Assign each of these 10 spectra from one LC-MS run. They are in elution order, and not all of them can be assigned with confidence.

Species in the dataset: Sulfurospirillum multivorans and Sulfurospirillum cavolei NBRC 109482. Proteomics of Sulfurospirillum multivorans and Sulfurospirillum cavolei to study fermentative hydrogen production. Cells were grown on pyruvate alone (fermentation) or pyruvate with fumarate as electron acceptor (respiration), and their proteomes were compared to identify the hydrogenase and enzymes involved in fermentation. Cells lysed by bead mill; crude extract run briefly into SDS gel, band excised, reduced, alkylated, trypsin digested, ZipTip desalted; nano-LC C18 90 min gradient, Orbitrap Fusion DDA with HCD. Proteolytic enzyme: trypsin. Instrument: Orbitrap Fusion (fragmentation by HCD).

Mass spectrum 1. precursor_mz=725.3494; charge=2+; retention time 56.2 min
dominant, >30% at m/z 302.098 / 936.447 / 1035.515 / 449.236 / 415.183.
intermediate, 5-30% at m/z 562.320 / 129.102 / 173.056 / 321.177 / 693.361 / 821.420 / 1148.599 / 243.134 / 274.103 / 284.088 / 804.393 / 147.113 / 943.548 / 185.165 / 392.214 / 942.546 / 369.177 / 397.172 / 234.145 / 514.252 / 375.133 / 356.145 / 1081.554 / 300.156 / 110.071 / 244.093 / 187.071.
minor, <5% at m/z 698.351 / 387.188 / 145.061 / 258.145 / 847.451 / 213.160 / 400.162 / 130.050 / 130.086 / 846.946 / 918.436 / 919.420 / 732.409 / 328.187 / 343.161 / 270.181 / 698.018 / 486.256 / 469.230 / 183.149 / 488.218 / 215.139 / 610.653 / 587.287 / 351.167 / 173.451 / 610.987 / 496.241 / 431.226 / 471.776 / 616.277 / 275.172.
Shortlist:
1. N[Deamidated]GELVDQMIGASSK, probability 99%
Elemental formula: C59H100N16O24S
Precursor error: +1.7 ppm
Fragment matches:
mz,ion
129.102,y1-H2O
130.086,y1-NH3
145.061,a2
147.113,y1
173.056,b2
185.165,LV-CO internal
187.071,GE internal
213.160,LV internal
215.139,EL-CO internal
234.145,y2
243.134,EL internal
244.093,DQ internal
274.103,a3
284.088,b3-H2O
300.156,GEL internal
302.098,b3
321.177,y3
328.187,LVD internal
343.161,VDQ internal
375.133,DQM internal
387.188,a4
392.214,y4
397.172,b4-H2O
415.183,b4
431.226,y5-H2O
449.236,y5
486.256,a5
488.218,DQMI internal
496.241,b5-H2O
514.252,b5
562.320,y6
693.361,y7
804.393,y8-NH3
821.420,y8
918.436,y9-H2O
919.420,y9-NH3
936.447,y9
1035.515,y10
1148.599,y11

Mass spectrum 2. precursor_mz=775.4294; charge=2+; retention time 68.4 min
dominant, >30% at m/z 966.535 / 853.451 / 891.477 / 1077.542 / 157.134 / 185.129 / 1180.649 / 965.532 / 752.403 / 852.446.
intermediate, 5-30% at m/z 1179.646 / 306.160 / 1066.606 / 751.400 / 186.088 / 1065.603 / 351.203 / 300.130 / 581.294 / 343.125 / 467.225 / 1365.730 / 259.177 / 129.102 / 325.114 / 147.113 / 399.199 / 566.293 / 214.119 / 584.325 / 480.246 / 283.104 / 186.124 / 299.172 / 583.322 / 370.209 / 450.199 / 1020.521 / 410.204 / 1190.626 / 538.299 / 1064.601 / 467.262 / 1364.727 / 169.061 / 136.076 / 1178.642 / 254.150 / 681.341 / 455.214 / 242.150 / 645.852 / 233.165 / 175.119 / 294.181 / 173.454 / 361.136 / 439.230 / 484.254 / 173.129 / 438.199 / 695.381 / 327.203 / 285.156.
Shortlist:
1. ALGQNVITGLTEGFK selected as M+2, probability 99%
Elemental formula: C69H114N18O22
Taxon: Sulfurospirillum multivorans
Fragment matches:
mz,ion
129.102,y1-H2O
147.113,y1
157.134,a2
185.129,b2
242.150,b3
294.181,y2
299.172,LGQ internal
300.130,GQN internal
327.203,NVI internal
351.203,y3
370.209,b4
399.199,GQNV internal
467.225,b5-NH3
480.246,y4
484.254,b5
566.293,b6-NH3
581.294,y5
583.322,b6
584.325,b6 isotope
751.400,y7
752.403,y7 isotope
852.446,y8
853.451,y8 isotope
965.532,y9
966.535,y9 isotope
1064.601,y10
1065.603,y10 isotope
1066.606,y10 2nd isotope
1178.642,y11
1179.646,b12-H2O
1180.649,b12-H2O isotope

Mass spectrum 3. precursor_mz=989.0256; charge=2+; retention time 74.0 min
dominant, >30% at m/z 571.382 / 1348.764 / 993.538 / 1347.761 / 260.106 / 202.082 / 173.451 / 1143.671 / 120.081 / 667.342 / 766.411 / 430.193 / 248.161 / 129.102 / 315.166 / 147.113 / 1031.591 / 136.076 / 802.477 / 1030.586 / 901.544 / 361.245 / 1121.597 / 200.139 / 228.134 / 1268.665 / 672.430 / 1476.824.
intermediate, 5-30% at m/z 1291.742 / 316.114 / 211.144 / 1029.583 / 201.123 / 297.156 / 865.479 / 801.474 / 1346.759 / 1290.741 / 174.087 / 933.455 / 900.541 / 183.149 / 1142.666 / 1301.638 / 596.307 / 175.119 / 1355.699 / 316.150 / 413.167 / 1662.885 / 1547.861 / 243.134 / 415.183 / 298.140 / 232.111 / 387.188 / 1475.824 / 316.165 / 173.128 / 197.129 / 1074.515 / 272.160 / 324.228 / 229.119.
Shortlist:
1. NSLDAQGFLEVETPILTK selected as M+2, probability 98%
Elemental formula: C88H143N21O30
Fragment matches:
mz,ion
120.081,immonium F
129.102,y1-H2O
147.113,y1
174.087,a2
202.082,b2
248.161,y2
297.156,b3-H2O
298.140,b3-NH3
315.166,b3
316.150,SLD internal
324.228,PIL internal
361.245,y3
387.188,SLDA internal
413.167,b4-NH3
430.193,b4
571.382,y5
672.430,y6
801.474,y7
802.477,y7 isotope
900.541,y8
901.544,y8 isotope
1029.583,y9
1030.586,y9 isotope
1031.591,y9 2nd isotope
1142.666,y10
1143.671,y10 isotope
1346.759,y12
1347.761,y12 isotope
1348.764,y12 2nd isotope

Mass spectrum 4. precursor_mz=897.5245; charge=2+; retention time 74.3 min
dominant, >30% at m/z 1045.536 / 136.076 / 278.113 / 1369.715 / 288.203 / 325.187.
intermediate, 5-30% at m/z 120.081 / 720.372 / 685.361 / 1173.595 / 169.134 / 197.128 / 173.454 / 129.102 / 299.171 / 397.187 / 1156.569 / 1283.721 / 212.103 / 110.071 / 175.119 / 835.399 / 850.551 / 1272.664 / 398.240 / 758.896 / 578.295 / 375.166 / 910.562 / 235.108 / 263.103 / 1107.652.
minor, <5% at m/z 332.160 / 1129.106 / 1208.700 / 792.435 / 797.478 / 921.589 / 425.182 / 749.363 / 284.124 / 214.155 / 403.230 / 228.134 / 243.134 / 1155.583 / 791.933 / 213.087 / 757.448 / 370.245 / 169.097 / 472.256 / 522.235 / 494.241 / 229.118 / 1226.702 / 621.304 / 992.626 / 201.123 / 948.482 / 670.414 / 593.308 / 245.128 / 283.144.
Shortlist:
1. ALNVIGN[Deamidated]GVVVSPEALIK, probability 30%
Fragment matches:
mz,ion
129.102,y1-H2O
299.171,b3
370.245,a4
398.240,b4
670.414,y6
757.448,y7
1208.700,y12-H2O
1226.702,y12
1283.721,y13

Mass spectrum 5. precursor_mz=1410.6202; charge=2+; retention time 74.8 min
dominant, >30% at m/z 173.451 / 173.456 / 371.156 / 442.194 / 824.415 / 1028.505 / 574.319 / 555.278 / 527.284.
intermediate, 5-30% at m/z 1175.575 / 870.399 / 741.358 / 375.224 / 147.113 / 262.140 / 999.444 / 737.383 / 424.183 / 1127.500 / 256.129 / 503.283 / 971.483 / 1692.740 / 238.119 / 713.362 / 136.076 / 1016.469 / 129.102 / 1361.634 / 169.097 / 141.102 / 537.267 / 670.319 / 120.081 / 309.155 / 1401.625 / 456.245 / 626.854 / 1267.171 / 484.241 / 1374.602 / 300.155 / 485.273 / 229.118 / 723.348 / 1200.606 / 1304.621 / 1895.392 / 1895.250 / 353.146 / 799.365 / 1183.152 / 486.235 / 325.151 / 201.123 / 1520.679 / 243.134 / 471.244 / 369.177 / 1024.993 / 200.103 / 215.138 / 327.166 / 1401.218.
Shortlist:
1. APSADLWEEQSDEGEFGFSYAQIDK selected as M+1, probability 99%
Elemental formula: C125H175N29O46
Taxon: Sulfurospirillum multivorans
Fragment matches:
mz,ion
120.081,immonium F
129.102,y1-H2O
136.076,immonium Y
141.102,a2
147.113,y1
169.097,b2
200.103,AQ internal
201.123,DL-CO internal
229.118,DL internal
238.119,b3-H2O
256.129,b3
262.140,y2
300.155,ADL internal
309.155,b4-H2O
327.166,b4
371.156,PSAD internal
375.224,y3
424.183,b5-H2O
442.194,b5
484.241,PSADL internal
485.273,y4-H2O
486.235,ADLW internal
503.283,y4
527.284,a6
537.267,b6-H2O
555.278,b6
574.319,y5
670.319,PSADLW internal
713.362,a7
723.348,b7-H2O
737.383,y6
741.358,b7
824.415,y7
870.399,b8
971.483,y8
999.444,b9
1028.505,y9
1127.500,b10
1175.575,y10
1304.621,y11
1361.634,y12
1374.602,y24++
1692.740,y15

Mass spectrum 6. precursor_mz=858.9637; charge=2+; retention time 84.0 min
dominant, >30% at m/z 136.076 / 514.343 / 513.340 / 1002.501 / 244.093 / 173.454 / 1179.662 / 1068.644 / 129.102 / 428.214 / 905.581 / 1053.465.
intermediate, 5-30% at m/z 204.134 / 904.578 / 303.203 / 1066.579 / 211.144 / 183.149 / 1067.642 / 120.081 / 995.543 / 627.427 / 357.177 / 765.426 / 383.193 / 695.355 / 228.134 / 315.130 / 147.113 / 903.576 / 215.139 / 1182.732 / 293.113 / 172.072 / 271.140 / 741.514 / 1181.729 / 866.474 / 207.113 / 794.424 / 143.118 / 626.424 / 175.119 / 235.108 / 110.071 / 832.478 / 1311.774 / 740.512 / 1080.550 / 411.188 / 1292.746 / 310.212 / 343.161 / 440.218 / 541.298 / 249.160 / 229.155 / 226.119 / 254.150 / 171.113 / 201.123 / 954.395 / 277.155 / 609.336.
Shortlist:
1. GDAYELYYILPIVGK selected as M+3, probability 75%
Fragment matches:
mz,ion
129.102,y1-H2O
136.076,immonium Y
147.113,y1
204.134,y2
244.093,b3
303.203,y3
310.212,PIV internal
440.218,LYY internal
513.340,y5
514.343,y5 isotope
626.424,y6
627.427,y6 isotope

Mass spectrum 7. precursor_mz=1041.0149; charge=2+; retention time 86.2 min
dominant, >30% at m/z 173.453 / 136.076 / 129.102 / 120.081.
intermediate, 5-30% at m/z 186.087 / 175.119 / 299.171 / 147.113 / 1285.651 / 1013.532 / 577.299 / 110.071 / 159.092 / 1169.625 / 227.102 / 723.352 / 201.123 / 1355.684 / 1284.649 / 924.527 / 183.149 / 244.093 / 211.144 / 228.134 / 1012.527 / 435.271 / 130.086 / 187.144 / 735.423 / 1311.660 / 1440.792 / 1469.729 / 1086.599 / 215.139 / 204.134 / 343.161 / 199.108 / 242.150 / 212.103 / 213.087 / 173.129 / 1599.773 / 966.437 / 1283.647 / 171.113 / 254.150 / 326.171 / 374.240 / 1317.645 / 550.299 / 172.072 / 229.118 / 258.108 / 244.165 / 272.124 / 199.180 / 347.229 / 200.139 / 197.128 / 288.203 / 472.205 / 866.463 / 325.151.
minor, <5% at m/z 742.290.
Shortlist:
1. ANIANENAN[Deamidated]GVFMAIDFLR, probability 80%
Fragment matches:
mz,ion
120.081,immonium F
175.119,y1
186.087,b2
288.203,y2
299.171,b3
435.271,y3
550.299,y4
1012.527,y8
1283.647,y11
1284.649,y11 isotope

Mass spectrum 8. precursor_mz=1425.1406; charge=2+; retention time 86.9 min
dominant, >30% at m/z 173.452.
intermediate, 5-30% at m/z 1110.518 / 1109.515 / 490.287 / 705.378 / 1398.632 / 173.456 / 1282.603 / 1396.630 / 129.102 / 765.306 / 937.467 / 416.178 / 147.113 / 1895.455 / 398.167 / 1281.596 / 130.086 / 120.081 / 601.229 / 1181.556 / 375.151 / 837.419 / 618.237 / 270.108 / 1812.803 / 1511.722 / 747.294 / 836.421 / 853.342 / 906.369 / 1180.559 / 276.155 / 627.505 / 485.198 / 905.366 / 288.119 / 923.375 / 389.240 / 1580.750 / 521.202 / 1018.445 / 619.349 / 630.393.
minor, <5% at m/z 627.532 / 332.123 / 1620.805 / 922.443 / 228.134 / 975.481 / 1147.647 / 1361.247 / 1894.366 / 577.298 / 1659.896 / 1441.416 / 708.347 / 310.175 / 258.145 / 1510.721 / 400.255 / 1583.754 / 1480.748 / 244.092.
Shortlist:
1. GADTASDFSALDDALDTAGDTMSQTLEK selected as M+3, probability 99%
Elemental formula: C116H184N30O51S
Taxon: Sulfurospirillum multivorans
Fragment matches:
mz,ion
120.081,immonium F
129.102,y1-H2O
130.086,y1-NH3
147.113,y1
244.092,b3
258.145,y2-H2O
270.108,ADT-H2O internal
276.155,y2
288.119,ADT internal
375.151,DTAS internal
389.240,y3
398.167,b5-H2O
416.178,b5
485.198,b6-H2O
490.287,y4
618.237,b7
705.378,y6
747.294,b8-H2O
765.306,b8
836.421,y7
837.419,y7 isotope
905.366,b10-H2O
906.369,b10-H2O isotope
923.375,b10
937.467,y8
1018.445,b11-H2O
1109.515,y10
1110.518,y10 isotope
1180.559,y11
1181.556,y11 isotope
1281.596,y12
1282.603,y12 isotope
1396.630,y13
1580.750,y15

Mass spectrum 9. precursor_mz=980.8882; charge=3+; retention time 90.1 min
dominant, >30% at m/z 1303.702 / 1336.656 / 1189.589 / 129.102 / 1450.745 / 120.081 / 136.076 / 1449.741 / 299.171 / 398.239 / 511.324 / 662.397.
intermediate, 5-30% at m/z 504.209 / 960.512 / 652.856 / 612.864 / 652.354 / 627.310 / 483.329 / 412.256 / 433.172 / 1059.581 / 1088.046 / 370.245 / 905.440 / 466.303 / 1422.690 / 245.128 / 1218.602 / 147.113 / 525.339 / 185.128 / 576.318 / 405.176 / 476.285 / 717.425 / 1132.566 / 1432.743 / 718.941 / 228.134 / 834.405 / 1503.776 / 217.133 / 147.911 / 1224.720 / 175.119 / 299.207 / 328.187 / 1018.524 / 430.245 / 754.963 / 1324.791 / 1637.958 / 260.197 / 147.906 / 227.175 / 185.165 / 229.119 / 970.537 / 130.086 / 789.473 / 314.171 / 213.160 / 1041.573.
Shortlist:
1. IKEALDKVDLVVIAEPFVNEAAVLTSR selected as M+1, probability 90%
Elemental formula: C133H223N33O41
Taxon: Sulfurospirillum multivorans
Fragment matches:
mz,ion
120.081,immonium F
175.119,y1
314.171,EAL internal
328.187,VDL internal
476.285,y4
612.864,b11++
652.354,y12++
652.856,y12++ isotope
662.397,b12++
717.425,y7
718.941,b13++
960.512,y9
1041.573,y10-H2O
1059.581,y10
1224.720,b11
1303.702,y12
1432.743,y13
1503.776,y14

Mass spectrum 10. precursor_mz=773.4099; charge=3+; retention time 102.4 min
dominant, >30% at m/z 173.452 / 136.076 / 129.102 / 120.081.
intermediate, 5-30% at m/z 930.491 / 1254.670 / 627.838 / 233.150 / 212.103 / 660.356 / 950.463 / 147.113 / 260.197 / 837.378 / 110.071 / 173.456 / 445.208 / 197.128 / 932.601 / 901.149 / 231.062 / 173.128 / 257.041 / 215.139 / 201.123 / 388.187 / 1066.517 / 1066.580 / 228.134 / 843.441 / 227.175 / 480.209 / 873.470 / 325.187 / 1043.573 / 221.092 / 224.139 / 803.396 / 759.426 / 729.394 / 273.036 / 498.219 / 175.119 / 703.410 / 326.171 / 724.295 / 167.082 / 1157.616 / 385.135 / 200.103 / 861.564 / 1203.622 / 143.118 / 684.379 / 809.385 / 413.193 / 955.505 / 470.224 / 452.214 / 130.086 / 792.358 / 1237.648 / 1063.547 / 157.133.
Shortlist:
1. FGGDEFALLLPNLGNVLEEAAK selected as M+1, probability 99%
Elemental formula: C106H165N25O33
Taxon: Sulfurospirillum multivorans
Fragment matches:
mz,ion
120.081,immonium F
129.102,y1-H2O
130.086,y1-NH3
147.113,y1
201.123,y2-NH3
325.187,LPN internal
627.838,y12++
660.356,y6
684.379,y13++
724.295,b7
759.426,y7
809.385,a8
837.378,b8
873.470,y8
930.491,y9
950.463,b9
1043.573,y10
1063.547,b10
1157.616,y11
1237.648,y12-NH3
1254.670,y12